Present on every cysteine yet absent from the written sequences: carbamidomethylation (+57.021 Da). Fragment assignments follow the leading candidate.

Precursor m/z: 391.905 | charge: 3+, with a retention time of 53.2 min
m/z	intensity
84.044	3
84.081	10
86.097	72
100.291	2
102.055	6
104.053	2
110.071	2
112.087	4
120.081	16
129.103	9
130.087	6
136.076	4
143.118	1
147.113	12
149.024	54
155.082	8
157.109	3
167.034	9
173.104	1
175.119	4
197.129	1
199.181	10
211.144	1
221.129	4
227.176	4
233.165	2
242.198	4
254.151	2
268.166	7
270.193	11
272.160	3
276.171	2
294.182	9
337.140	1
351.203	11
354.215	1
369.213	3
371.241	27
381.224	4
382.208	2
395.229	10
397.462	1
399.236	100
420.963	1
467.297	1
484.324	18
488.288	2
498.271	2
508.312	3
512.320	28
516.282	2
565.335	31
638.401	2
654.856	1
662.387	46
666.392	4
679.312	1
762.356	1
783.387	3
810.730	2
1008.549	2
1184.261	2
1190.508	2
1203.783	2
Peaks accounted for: {"147.113": "y1 +K", "294.182": "y2 +F", "395.229": "y3 +T", "508.312": "y4 +L", "565.335": "y5 +G", "662.387": "y6 +P", "270.193": "b2 +RI", "399.236": "b3 +E", "512.320": "b4 +I", "666.392": "b6 +PG", "129.103": "y1-H2O", "130.087": "y1-NH3", "276.171": "y2-H2O", "381.224": "b3-H2O", "382.208": "b3-NH3", "242.198": "a2", "371.241": "a3", "484.324": "a4", "638.401": "a6", "155.082": "internal-PG", "211.144": "internal-IP", "254.151": "internal-GLT-H2O", "268.166": "internal-IPG", "272.160": "internal-GLT", "369.213": "internal-PGLT", "516.282": "internal-PGLTF", "84.044": "immonium E-H2O", "84.081": "immonium K-NH3", "86.097": "immonium L/I", "102.055": "immonium E", "112.087": "immonium R-NH3", "120.081": "immonium F"}
Possible peptides: {"RIEIPGLTFK": "85%", "RIELPGLTFK": "10%"}
PTMs: none
Calculated mass: 1172.6917 Da
Share of listed intensity explained: 77%
Cleavages seen: 8 of 9
Neutral mass: 1172.693 Da
Order not fixed by the main ion series: R1-I2

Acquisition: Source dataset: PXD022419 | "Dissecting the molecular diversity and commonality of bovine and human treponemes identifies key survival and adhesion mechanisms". The sample: organism: Treponema phagedenis; material: cell pellet. The enzyme used for digestion was trypsin. Measurements were performed with Q Exactive as the instrument.